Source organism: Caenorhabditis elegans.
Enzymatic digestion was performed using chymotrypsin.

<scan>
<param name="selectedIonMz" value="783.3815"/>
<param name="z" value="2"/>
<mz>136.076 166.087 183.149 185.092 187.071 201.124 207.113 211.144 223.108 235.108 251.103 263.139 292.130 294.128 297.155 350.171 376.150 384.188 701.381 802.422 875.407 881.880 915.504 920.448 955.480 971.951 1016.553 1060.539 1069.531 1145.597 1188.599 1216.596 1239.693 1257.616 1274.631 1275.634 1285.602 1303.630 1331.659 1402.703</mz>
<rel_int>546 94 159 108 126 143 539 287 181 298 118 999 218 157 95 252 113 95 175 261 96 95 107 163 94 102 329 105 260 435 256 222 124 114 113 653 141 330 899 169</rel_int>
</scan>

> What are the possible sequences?
  YAGEETIRPAQSPF: 0.99

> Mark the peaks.
imm(Y) = 136.08; y1 = 166.09; int. SP = 185.09; int. GE = 187.07; a2 = 207.11; b2 = 235.11; y2 = 263.14; b3 = 292.13; int. PAQ = 297.16; y3 = 350.17; int. PAQS = 384.19; y7 = 802.42; y8 = 915.50; b8 = 920.45; y9 = 1016.55; y10 = 1145.60; a11 = 1188.60; b11 = 1216.60; y11-17 = 1257.62; y11 = 1274.63; a12 = 1275.63; b12 = 1303.63; y12 = 1331.66; y13 = 1402.70

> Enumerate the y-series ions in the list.
y1, y2, y3, y7, y8, y9, y10, y11, y12 and y13.

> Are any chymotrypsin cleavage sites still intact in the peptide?
1 left uncut: after Y1.

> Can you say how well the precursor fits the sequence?
m/z calculated: 783.3834. Resulting error: -2.4 ppm.